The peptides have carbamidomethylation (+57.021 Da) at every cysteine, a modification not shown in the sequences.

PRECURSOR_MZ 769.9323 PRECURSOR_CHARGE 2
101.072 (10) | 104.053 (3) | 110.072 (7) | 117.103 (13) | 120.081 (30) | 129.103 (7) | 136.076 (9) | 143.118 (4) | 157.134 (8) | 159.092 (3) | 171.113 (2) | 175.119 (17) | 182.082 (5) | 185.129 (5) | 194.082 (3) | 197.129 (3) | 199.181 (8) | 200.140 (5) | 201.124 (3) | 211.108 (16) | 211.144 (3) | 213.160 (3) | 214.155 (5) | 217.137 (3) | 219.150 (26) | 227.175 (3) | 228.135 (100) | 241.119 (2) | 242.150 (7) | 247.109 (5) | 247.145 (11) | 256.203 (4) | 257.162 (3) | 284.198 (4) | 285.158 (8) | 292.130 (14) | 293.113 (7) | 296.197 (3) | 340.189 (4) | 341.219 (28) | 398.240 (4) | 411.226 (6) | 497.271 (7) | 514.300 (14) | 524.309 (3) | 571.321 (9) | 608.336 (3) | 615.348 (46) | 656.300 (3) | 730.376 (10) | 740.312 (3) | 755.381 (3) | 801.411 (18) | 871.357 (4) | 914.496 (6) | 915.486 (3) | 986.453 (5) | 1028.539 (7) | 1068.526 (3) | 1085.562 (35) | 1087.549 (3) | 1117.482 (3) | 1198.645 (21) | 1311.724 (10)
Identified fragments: 175.119 y1 | 514.300 y4 | 615.348 y5 | 730.376 y6 | 801.411 y7 | 914.496 y8 | 1028.539 y9 | 1085.562 y10 | 1198.645 y11 | 1311.724 y12 | 228.135 b2 | 341.219 b3 | 257.162 y2-NH3 | 497.271 y4-NH3 | 1068.526 y10-NH3 | 211.108 b2-NH3 | 608.336 b6-NH3 | 200.140 a2 | 143.118 internal-IG-CO | 157.134 internal-LA-CO | 171.113 internal-IG | 185.129 internal-LA | 199.181 internal-II-CO | 214.155 internal-QI-CO | 227.175 internal-II | 241.119 internal-PE(+14.02) | 242.150 internal-QI | 284.198 internal-IIG | 285.158 internal-IGN | 340.189 internal-PE(+14.02)V | 398.240 internal-IIGN | 101.072 imm Q
Matches:
  VQIIGNLADTPE(+14.02)VR: 0.85
  another sequence or form: 0.15
Calculated mass: 1537.8464 Da; Intensity explained: 67%; Cleavages seen: 10 of 13; Source protein: SsDNA binding protein (NCU00137, U9W337); Location: 101-114; Species: Neurospora crassa; Neutral mass: 1537.850 Da; Stretches of unproven order: V1-Q2, P11-V13

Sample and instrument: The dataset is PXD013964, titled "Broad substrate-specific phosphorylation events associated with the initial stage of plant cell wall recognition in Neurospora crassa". The sample comes from Neurospora crassa. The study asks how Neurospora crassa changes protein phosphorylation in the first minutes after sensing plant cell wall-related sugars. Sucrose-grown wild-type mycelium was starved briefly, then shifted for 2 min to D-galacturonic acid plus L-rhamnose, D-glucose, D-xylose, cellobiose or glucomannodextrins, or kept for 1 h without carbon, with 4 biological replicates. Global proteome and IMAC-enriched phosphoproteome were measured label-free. Experimental condition: strain: FGSC 2489; genotype: wild type; medium: Vogel's salts, pre-grown on 2% sucrose; treatment: cellobiose; dose: 0.5%; time: 2 minute. Proteolysis was carried out with trypsin. For these measurements the instrument was Q Exactive.